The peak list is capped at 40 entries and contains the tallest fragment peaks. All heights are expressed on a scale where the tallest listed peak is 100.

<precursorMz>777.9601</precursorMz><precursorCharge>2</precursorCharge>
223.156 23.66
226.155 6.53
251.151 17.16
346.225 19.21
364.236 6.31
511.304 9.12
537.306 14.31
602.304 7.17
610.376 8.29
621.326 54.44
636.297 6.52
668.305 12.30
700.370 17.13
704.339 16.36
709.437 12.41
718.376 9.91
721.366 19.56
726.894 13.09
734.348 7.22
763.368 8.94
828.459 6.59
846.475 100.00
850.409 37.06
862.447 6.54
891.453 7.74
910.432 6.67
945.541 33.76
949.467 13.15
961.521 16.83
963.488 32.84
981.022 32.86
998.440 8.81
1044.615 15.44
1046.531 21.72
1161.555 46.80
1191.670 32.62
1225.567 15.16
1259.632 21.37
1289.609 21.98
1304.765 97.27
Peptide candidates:
* HILFVVPKPDVYK: confident
Modifications: none | Monoisotopic mass: 1553.8970 Da | Precursor mass error: +5.6 ppm | Explained intensity: 55% | Backbone bonds with an ion: 6 of 12 | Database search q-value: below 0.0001 | Protein: NAC domain-containing protein (BN1205_043715, A0A125YY49) | Position in protein: 76-88 | Measured neutral mass: 1553.906 Da
Peak assignments:
223.156,a2
226.155,int(PK)
251.151,b2
346.225,b3-H2O
364.236,b3
511.304,b4
537.306,int(PKPDV)
610.376,b5
621.326,y5
700.370,int(PKPDVY)
709.437,b6
828.459,y7-H2O
846.475,y7
945.541,y8
1044.615,y9
1191.670,y10
1304.765,y11

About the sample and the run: Species listed for the study: Homo sapiens and Toxoplasma gondii RH. The sample: strain: RH AP2XII-1 mAID / AP2XI-2 mAID; material: infected human foreskin fibroblast cells; genotype: AP2XII-1 and AP2XI-2 conditional double knockdown (auxin-inducible degron); treatment: indole-3-acetic acid (AP2 depletion); time: 48 h; medium: DMEM with 10% fetal bovine serum. The protease here was trypsin. Data were collected on Q Exactive HF.